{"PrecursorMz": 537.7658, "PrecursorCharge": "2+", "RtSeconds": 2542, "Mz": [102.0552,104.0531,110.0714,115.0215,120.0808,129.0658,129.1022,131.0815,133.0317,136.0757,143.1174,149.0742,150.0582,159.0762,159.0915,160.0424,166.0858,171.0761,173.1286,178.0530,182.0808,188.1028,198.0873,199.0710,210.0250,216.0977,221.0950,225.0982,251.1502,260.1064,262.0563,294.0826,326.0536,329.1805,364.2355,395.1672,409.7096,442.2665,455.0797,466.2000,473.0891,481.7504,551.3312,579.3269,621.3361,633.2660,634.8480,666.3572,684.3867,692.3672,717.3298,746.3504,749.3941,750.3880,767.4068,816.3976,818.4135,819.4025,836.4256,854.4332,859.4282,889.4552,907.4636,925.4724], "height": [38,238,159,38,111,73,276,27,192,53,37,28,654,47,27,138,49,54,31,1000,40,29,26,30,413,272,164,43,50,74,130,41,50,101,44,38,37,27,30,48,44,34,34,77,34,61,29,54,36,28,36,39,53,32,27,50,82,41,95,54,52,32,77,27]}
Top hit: TNLIHSTSAM
Confidence: 99%
Modified residues: none
Chemical formula: C44H75N13O16S
Theoretical neutral mass: 1073.5175 Da
Precursor error: -0.5 ppm
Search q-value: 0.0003
Protein's organism: Homo sapiens
Peptide ends: one end was not made by the enzyme
Ions assigned: y1 = 150.0582, b2 = 216.0977, M immonium = 104.0531, y2 = 221.0950, H immonium = 110.0714, b3 = 329.1805, b8-H2O = 836.4256, b5 = 579.3269, b9-H2O = 907.4636, y6 = 633.2660, b8 = 854.4332, b6 = 666.3572, b7-H2O = 749.3941, y8 = 859.4282, int LIH = 364.2355, y7 = 746.3504, a5 = 551.3312, b2-NH3 = 199.0710, a2 = 188.1028, b9 = 925.4724, b4 = 442.2665, b7 = 767.4068, b2-H2O = 198.0873

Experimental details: The sample was prepared from Homo sapiens. Sample conditions: material: prefrontal cortex, sarkosyl-insoluble filament extract; clinical group: FTLD-TDP type C; extract: sarkosyl-insoluble, chymotrypsin digest; fraction: 2. Enzyme used for proteolysis: chymotrypsin. MS/MS on Q Exactive Plus, fragmentation by HCD.